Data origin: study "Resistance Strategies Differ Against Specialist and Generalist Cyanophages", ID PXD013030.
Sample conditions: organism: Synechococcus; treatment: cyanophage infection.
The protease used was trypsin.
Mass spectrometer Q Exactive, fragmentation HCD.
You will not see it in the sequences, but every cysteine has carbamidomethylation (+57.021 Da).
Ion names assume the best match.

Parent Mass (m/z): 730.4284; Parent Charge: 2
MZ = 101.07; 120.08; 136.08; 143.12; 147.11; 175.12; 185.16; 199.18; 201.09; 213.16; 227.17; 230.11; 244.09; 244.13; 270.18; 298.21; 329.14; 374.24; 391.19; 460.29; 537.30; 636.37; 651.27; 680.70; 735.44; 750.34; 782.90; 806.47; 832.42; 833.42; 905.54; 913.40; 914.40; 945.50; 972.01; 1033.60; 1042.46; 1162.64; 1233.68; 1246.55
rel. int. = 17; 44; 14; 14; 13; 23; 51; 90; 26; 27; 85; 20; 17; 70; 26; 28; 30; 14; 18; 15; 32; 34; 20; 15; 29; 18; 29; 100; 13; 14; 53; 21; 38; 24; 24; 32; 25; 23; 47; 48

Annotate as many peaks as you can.
  147.11 y(1)
  374.24 y(4)
  537.30 y(5)
  636.37 y(6)
  735.44 y(7)
  806.47 y(8)
  905.54 y(9)
  1033.60 y(10)
  1162.64 y(11)
  1233.68 y(12)
  227.17 b(2)
  298.21 b(3)
  199.18 a(2)
  201.09 AE internal
  270.18 VAV internal
  329.14 AEQ internal
  391.19 VYAG internal
  101.07 imm Q
  136.08 imm Y

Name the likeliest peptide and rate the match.
ILAEQVAVVYAGVK (99%)

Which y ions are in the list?
y1, y4, y5, y6, y7, y8, y9, y10, y11 and y12.

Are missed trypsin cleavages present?
Zero.